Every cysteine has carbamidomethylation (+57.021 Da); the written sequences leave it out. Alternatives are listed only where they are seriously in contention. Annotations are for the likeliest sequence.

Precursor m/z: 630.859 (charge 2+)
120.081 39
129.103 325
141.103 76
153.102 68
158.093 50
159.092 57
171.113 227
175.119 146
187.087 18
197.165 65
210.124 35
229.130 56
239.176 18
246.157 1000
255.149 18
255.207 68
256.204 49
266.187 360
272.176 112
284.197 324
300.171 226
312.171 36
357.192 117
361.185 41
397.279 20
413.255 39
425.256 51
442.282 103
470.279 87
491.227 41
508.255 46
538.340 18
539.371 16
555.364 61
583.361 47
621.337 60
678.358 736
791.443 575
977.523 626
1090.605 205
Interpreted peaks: y1 = 175.12 | y2 = 246.16 | y3 = 361.19 | y4 = 508.26 | y5 = 621.34 | y6 = 678.36 | y7 = 791.44 | y8 = 977.52 | y9 = 1090.61 | b1 = 171.11 | b2 = 284.20 | b3 = 470.28 | b4 = 583.36 | y1-NH3 = 158.09 | y2-NH3 = 229.13 | y4-NH3 = 491.23 | b2-H2O = 266.19 | a2 = 256.20 | a3 = 442.28 | a4 = 555.36 | int(IW-CO) = 272.18 | int(IW) = 300.17 | int(WLG) = 357.19 | int(IWL) = 413.26 | F immonium = 120.08 | W immonium = 159.09
Top hit: (+42.01)-KIWLGLFDAR [0.99]
Mods: acetylation on the N-terminus; Elemental formula: C61H93N15O14; Calculated monoisotopic mass: 1259.7026 Da; Bonds covered: 9 of 9; Protein: Arf-GAP domain and FG repeat-containing protein 2 (AGFG2, O95081); Location: 109-118; Neutral mass: 1259.703 Da; Order not fixed by the main ion series: none

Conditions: Sample source (organism): Homo sapiens. Digest: trypsin. The technique used to fragment the peptides was HCD.